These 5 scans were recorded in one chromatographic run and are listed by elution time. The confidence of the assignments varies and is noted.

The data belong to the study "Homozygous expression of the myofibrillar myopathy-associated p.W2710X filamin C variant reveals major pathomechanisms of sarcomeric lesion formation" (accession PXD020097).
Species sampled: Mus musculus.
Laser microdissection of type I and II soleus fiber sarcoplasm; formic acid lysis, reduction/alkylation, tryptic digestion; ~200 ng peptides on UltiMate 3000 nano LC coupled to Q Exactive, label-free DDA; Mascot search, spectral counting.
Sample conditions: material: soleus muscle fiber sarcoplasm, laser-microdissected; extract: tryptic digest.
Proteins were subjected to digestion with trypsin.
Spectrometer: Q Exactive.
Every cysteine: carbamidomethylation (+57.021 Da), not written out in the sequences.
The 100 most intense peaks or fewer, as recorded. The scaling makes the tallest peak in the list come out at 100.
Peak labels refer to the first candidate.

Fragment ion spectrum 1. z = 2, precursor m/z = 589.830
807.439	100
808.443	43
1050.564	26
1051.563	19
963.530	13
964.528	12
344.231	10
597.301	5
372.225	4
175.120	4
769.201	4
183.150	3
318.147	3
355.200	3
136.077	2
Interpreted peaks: 807.44: y7, 808.44: y7 isotope, 1050.56: y10, 1051.56: y10 isotope, 963.53: y9, 964.53: y9 isotope, 344.23: a4, 597.30: y5, 372.23: b4, 175.12: y1, 355.20: b4-NH3, 136.08: imm Y
Interpretation: KSGVPLTTGYR
Match probability: 0.99

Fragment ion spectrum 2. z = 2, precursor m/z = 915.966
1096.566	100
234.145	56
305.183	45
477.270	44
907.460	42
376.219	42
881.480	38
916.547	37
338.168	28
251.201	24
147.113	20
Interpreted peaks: 1096.57: y10, 234.15: y2, 305.18: y3, 477.27: y5, 907.46: parent-NH3 2+, 376.22: y4, 881.48: y8, 147.11: y1
Interpretation: KSYDLQSQLQYTAASK
Match probability: 0.90

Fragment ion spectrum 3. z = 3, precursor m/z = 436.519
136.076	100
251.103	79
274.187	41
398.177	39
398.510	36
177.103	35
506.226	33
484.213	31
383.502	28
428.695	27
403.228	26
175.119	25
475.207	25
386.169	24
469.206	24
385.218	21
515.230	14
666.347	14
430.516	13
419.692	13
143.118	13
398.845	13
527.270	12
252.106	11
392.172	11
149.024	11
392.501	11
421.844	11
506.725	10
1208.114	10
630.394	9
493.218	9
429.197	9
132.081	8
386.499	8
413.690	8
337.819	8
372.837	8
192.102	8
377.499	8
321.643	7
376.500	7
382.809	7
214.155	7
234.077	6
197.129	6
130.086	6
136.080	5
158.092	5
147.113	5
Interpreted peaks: none made
Interpretation: none found

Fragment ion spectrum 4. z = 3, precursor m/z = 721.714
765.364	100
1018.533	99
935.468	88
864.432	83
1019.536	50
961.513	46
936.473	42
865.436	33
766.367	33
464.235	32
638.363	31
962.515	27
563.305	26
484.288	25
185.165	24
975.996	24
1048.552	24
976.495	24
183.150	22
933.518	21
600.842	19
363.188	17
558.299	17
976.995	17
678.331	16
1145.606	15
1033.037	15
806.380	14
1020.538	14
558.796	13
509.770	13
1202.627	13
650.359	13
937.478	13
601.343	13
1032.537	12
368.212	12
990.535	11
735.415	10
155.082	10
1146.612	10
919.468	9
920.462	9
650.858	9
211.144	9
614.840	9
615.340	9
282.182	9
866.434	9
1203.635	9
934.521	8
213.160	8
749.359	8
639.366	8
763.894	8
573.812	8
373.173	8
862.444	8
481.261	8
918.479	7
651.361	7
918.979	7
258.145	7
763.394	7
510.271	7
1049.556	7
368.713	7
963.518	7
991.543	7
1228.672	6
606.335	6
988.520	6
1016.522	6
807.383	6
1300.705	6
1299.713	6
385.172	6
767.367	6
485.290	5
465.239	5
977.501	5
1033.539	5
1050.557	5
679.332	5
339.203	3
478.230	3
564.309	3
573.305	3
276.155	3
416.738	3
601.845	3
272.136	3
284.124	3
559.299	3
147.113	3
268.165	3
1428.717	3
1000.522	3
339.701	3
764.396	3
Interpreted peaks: 765.36: y7, 1018.53: b10, 935.47: y9, 864.43: y8, 1019.54: b10 isotope, 961.51: b9, 936.47: y9 isotope, 865.44: y8 isotope, 766.37: y7 isotope, 464.24: y4, 638.36: b6, 962.52: b9 isotope, 563.31: y5, 484.29: b4, 185.17: a2, 976.00: y19 2+, 1048.55: y10, 976.50: y19 2+ isotope, 183.15: internal-PL-CO, 933.52: a9, 363.19: y3, 558.30: b11 2+, 977.00: y19 2+ 2nd isotope, 678.33: y6, 1145.61: y11, 1033.04: y20 2+ isotope, 1020.54: b10 2nd isotope, 558.80: b11 2+ isotope, 509.77: b10 2+, 1202.63: y12, 650.36: b13 2+, 937.48: y9 2nd isotope, 1032.54: y20 2+, 368.21: b7 2+, 990.54: a10, 735.42: b7, 155.08: internal-PG, 1146.61: y11 isotope, 650.86: b13 2+ isotope, 211.14: internal-PL, 614.84: b12 2+, 615.34: b12 2+ isotope, 282.18: internal-PLA, 866.43: y8 2nd isotope, 1203.64: y12 isotope, 934.52: a9 isotope, 213.16: b2, 639.37: b6 isotope, 763.89: y15 2+ isotope, 373.17: internal-AVSD, 481.26: b9 2+, 918.48: y18 2+, 651.36: b13 2+ 2nd isotope, 918.98: y18 2+ isotope, 258.15: y2-H2O, 763.39: y15 2+, 510.27: b10 2+ isotope, 1049.56: y10 isotope, 368.71: b7 2+ isotope, 963.52: b9 2nd isotope, 991.54: a10 isotope, 1228.67: b12, 1299.71: b13, 767.37: y7 2nd isotope, 485.29: b4 isotope, 465.24: y4 isotope, 977.50: y19 2+ 3rd isotope, 1033.54: y20 2+ 2nd isotope, 1050.56: y10 2nd isotope, 679.33: y6 isotope, 339.20: internal-GPLA, 478.23: internal-PGPPE, 564.31: y5 isotope, 573.31: y11 2+, 276.16: y2, 416.74: b8 2+, 272.14: internal-DR, 284.12: internal-PEG, 559.30: b11 2+ 2nd isotope, 147.11: y1, 268.17: internal-GPL, 1428.72: y14, 1000.52: b10-H2O, 764.40: y15 2+ 2nd isotope
Interpretation: VLDRPGPPEGPLAVSDVTSEK
Match probability: 0.99

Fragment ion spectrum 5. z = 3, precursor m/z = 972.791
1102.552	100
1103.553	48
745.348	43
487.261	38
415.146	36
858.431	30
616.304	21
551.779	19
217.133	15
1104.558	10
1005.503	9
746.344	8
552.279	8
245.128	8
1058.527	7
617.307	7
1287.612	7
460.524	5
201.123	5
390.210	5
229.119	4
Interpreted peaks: 1102.55: y10, 1103.55: y10 isotope, 745.35: y7, 487.26: y5, 415.15: internal-PSDD, 858.43: y8, 616.30: y6, 551.78: y10 2+, 217.13: internal-PF-CO, 1104.56: y10 2nd isotope, 1005.50: y9, 552.28: y10 2+ isotope, 245.13: internal-PF, 617.31: y6 isotope, 201.12: internal-DL-CO, 390.21: y4, 229.12: internal-DL
Interpretation: GLEDLDGGLGSCLPSDDLPFLEEPASGR
Match probability: 0.90